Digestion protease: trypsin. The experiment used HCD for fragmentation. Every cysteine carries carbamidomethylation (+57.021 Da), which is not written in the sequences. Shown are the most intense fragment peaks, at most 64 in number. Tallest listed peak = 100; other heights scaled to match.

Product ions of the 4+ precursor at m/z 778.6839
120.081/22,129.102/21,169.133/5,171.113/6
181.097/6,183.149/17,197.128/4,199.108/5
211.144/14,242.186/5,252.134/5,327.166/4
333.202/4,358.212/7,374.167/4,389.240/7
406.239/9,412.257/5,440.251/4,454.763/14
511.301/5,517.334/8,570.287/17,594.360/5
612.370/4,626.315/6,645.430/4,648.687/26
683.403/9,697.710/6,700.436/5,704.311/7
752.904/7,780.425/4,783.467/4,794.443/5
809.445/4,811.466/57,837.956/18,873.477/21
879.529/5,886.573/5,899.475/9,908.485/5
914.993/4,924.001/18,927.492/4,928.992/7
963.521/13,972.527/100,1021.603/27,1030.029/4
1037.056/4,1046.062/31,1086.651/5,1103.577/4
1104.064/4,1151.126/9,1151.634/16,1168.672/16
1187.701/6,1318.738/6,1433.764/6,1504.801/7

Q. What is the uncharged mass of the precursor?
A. Computed: 3110.706 Da. Method: (m/z − 1.00728) × 4.

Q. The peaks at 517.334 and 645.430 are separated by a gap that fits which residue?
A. The two peaks differ by 128.096; this matches lysine (K), residue mass 128.095.

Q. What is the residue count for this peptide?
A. The peptide is 29 residues long.

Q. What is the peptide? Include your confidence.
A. {"KLPVSSAQPLFPTAGLADMTAELQKKLEK": "secure, 99%"}

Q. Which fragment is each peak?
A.
y3 389.24
y4 517.33
y5 645.43
y7 886.57
y9 1086.65
y10 1187.70
y11 1318.74
y11+++ 440.25
y12 1433.76
y13 1504.80
y13++ 752.90
y14++ 809.45
y15++ 837.96
y16++ 873.48
y17++ 924.00
y18++ 972.53
y18+++ 648.69
y19++ 1046.06
y19+++ 697.71
y21++ 1151.13
b2 242.19
b6 612.37
b7 683.40
b8 811.47
b8++ 406.24
b9++ 454.76
b10 1021.60
b10++ 511.30
b11 1168.67
y1-H2O 129.10
y17-H2O++ 914.99
y18-H2O++ 963.52
y19-H2O++ 1037.06
b4-NH3++ 211.14
b7-H2O++ 333.20
b8-NH3 794.44
a8 783.47
internal PV-CO 169.13
internal GL 171.11
internal PT-H2O 181.10
internal PV 197.13
internal PT 199.11
internal PTAG 327.17
internal PLF 358.21
internal SSAQ 374.17
internal PVSSAQ 570.29
immonium F 120.08
y21++ iso1 1151.63

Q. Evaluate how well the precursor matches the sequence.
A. The calculated m/z comes out at 778.6835, for an error of +0.5 ppm.